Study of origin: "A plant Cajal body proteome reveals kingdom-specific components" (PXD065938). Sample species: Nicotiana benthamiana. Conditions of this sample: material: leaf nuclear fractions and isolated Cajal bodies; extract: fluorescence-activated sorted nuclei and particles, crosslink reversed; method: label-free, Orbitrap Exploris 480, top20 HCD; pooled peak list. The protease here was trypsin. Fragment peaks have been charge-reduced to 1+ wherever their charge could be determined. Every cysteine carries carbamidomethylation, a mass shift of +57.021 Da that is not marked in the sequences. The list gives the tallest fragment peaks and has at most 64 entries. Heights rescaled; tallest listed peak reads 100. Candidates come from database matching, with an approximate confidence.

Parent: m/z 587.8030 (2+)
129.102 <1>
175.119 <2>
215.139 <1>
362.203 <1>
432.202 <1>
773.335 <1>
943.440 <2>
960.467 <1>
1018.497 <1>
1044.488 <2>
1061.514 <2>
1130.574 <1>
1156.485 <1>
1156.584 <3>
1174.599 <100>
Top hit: ITGLSDRPCR (good)
Mods: only the fixed ones | Formula: C47H83N17O16S | Precursor mass error: -0.8 ppm | Explained intensity: 93% | Bonds covered: 4 of 9 | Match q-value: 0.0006 | Observed mass: 1173.591 Da | Order not shown by the fragments: G3-R7, P8-C9
Peak annotations: 175.119 y1, 432.202 y3, 960.467 y8, 1061.514 y9, 215.139 b2, 773.335 y6-NH3, 943.440 y8-NH3, 1044.488 y9-NH3, 1174.599 precursor